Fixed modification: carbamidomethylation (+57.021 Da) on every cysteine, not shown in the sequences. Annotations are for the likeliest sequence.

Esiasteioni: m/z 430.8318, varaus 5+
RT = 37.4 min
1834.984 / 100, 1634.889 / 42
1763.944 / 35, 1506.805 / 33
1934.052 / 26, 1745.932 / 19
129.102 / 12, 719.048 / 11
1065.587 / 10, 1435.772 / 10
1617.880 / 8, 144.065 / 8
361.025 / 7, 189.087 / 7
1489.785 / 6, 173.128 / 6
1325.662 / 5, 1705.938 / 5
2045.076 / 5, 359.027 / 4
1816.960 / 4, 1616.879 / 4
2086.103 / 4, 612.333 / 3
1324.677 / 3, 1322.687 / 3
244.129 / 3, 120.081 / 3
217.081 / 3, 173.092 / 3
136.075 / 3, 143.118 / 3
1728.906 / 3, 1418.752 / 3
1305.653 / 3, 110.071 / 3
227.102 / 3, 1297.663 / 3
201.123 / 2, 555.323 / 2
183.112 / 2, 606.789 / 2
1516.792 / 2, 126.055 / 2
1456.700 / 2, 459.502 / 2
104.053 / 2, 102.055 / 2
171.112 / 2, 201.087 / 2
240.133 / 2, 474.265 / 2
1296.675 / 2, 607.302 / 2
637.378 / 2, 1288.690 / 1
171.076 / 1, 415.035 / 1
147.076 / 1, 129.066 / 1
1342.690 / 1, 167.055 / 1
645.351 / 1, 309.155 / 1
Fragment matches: 1065.587 is y8, 1322.687 is y10 +QE, 1435.772 is y11 +L, 1506.805 is y12 +A, 1634.889 is y13 +K, 1763.944 is y14 +E, 1834.984 is y15 +A, 612.333 is y15+++, 1934.052 is y16 +V, 645.351 is y16+++, 217.081 is b2 +DT, 201.087 is y2-H2O, 1305.653 is y10-NH3, 1418.752 is y11-NH3, 1489.785 is y12-NH3, 1616.879 is y13-H2O, 1617.880 is y13-NH3, 1745.932 is y14-H2O, 1816.960 is y15-H2O, 189.087 is a2, 143.118 is internal-VA-CO, 171.112 is internal-VA, 173.128 is internal-TV-CO, 183.112 is internal-TV-H2O, 201.123 is internal-TV, 102.055 is E immonium, 136.075 is Y immonium
Candidate: DTVAEKALQEYRRKSRAE (90%)
Modifications: none
Calculated mass: 2149.1240 Da
Precursor error: -0.6 ppm
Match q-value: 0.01

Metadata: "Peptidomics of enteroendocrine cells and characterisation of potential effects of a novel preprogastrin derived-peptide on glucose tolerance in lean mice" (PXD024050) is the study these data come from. The sample derives from Mus musculus. Sample preparation did not include digestion with a protease. Measurements were performed with Q Exactive as the instrument.